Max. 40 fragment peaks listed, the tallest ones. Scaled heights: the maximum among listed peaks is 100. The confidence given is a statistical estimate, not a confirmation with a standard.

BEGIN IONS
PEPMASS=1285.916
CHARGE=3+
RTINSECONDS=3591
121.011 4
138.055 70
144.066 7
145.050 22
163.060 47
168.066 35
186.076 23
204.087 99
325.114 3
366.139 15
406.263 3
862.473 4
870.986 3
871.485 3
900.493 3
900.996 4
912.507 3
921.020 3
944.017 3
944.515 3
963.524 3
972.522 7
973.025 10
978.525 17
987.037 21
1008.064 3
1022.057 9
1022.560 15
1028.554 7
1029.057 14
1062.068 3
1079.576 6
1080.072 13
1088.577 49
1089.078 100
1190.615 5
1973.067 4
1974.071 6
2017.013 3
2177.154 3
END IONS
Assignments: no ion series assigned
Interpretation: not identified
Observed mass: 3854.726 Da

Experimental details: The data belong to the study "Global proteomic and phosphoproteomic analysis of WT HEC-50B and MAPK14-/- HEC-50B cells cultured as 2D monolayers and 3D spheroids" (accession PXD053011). The sample analysed here came from Homo sapiens. Conditions of this sample: strain: HEC-50B; material: cells; time: 12 days culture; extract: phosphopeptides (Fe-NTA enrichment); mixed conditions: wild type and MAPK14 knockout, 2D monolayer and 3D spheroid; fraction: 3. Cleavage enzyme: trypsin. MS/MS on Orbitrap Exploris 480, fragmentation by HCD.